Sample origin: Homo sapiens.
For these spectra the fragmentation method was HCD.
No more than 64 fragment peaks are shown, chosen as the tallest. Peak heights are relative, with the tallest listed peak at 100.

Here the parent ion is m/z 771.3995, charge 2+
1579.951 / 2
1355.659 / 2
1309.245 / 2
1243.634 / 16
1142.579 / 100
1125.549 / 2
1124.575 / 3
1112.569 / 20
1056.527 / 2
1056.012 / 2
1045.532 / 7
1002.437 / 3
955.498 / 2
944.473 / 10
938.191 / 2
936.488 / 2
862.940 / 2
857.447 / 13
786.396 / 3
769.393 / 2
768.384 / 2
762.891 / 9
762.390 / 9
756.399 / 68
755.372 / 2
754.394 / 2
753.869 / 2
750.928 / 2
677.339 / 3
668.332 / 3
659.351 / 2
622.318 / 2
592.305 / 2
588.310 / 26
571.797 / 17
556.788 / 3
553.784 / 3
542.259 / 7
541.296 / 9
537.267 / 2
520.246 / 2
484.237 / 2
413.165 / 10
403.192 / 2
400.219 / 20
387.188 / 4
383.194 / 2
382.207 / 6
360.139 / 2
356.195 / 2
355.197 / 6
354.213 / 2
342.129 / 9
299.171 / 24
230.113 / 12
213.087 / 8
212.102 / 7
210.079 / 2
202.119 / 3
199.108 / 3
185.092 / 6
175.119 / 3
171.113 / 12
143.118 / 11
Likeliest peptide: GLQTPTSTPAPGSATR (secure, 99%)
Mods: none
Taxon: Homo sapiens
Observed mass: 1540.784 Da
Stretches of unproven order: G1-L2, P11-T15
Ions assigned:
1579.951 / 2 <?>
1355.659 / 2 <?>
1309.245 / 2 <?>
1243.634 / 16 <y13>
1142.579 / 100 <y12>
1125.549 / 2 <y12-NH3>
1124.575 / 3 <y12-H2O>
1112.569 / 20 <?>
1056.527 / 2 <?>
1056.012 / 2 <?>
1045.532 / 7 <y11>
1002.437 / 3 <?>
955.498 / 2 <?>
944.473 / 10 <y10>
938.191 / 2 <?>
936.488 / 2 <?>
862.940 / 2 <?>
857.447 / 13 <y9>
786.396 / 3 <b8>
769.393 / 2 <?>
768.384 / 2 <b8-H2O>
762.891 / 9 <prec-NH3++>
762.390 / 9 <prec-H2O++>
756.399 / 68 <y8>
755.372 / 2 <?>
754.394 / 2 <?>
753.869 / 2 <?>
750.928 / 2 <?>
677.339 / 3 <y14-H2O++>
668.332 / 3 <?>
659.351 / 2 <y7>
622.318 / 2 <y13++>
592.305 / 2 <?>
588.310 / 26 <y6>
571.797 / 17 <y12++>
556.788 / 3 <?>
553.784 / 3 <?>
542.259 / 7 <?>
541.296 / 9 <?>
537.267 / 2 <?>
520.246 / 2 <?>
484.237 / 2 <internal PTSTP>
413.165 / 10 <?>
403.192 / 2 <?>
400.219 / 20 <b4>
387.188 / 4 <internal TPTS>
383.194 / 2 <b4-NH3>
382.207 / 6 <b4-H2O>
360.139 / 2 <?>
356.195 / 2 <?>
355.197 / 6 <?>
354.213 / 2 <?>
342.129 / 9 <?>
299.171 / 24 <b3>
230.113 / 12 <internal QT>
213.087 / 8 <?>
212.102 / 7 <internal QT-H2O>
210.079 / 2 <?>
202.119 / 3 <internal QT-CO>
199.108 / 3 <internal TP>
185.092 / 6 <?>
175.119 / 3 <y1>
171.113 / 12 <b2>
143.118 / 11 <a2>